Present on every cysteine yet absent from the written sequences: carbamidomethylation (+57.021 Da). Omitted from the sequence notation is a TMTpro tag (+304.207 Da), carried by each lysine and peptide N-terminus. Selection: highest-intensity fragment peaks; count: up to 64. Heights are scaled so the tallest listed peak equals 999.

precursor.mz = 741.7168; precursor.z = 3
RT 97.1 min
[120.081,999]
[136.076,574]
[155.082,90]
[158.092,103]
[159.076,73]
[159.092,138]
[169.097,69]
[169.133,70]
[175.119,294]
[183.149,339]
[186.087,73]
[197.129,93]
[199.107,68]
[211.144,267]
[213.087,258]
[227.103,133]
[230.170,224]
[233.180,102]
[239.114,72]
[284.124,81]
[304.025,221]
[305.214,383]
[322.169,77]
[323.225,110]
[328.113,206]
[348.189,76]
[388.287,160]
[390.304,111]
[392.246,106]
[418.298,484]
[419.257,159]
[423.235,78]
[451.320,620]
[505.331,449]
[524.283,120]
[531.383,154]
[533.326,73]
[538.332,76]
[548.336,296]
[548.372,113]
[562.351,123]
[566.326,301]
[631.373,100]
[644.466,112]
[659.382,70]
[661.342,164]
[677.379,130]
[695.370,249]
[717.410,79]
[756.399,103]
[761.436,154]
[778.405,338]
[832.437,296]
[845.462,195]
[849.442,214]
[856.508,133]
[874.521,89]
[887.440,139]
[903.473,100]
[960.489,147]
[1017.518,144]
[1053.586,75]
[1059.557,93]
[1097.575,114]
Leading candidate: LSPDDANFVDAIHTFTR (confidence 99%)
Formula: C93[13C]7H152N24[15N]2O31 | Monoisotopic mass: 2222.1292 Da | Intensity explained: 38% | Source protein: Hepatic triacylglycerol lipase (Lipc, P07867) | Location: 210-226 | Precursor neutral mass: 2222.129 Da | Order not fixed by the main ion series: P3-D4, A11-I12, F15-T16
Assigned peaks: 120.081 imm(F) | 158.092 y1-NH3 | 175.119 y1 | 305.214 intact tag | 322.169 y5-H2O 2+ | 328.113 int. PDD | 390.304 a1 | 418.298 b1 | 423.235 y3 | 505.331 b2 | 524.283 y4 | 661.342 y5 | 717.410 b4 | 832.437 b5 | 845.462 y7 | 903.473 b6 | 960.489 y8 | 1017.518 b7 | 1059.557 y9

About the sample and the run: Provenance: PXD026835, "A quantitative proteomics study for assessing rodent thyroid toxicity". The sample material stems from Rattus norvegicus. Recorded for this sample: strain: Wistar (RjHan:WI), male; material: liver; fraction: 2. Protease: trypsin. How were the spectra acquired? On Q Exactive HF, using HCD.